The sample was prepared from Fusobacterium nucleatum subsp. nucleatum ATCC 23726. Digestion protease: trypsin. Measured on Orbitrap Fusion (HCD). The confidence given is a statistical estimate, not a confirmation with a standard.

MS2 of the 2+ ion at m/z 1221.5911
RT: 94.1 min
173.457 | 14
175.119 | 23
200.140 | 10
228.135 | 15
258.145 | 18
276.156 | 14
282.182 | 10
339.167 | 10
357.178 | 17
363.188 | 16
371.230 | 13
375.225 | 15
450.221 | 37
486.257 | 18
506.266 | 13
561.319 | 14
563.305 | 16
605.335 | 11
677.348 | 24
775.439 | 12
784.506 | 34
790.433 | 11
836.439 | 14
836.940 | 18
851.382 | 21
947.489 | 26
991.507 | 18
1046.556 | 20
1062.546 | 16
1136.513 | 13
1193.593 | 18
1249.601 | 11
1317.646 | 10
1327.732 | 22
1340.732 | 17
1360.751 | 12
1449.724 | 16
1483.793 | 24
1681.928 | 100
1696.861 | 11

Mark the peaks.
- 276.156: y(2) +EK
- 363.188: y(3) +S
- 450.221: y(4) +S
- 563.305: y(5) +I
- 677.348: y(6) +N
- 790.433: y(7) +L
- 991.507: y(9) +SN
- 1062.546: y(10) +A
- 1193.593: y(11) +M
- 371.230: b(3) +KIE
- 486.257: b(4) +D
- 851.382: b(7) +YSN[+0.9840]
- 1136.513: b(10) +GLD
- 1249.601: b(11) +I
- 258.145: y(2)-18

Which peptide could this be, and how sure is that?
KIEDYSN[+0.9840]GLDIMASNLNISSEK
Confidence: fairly confident

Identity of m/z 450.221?
m/z 450.221 is due to y(4), that is, the last 4 residues (SSEK), charge 1+.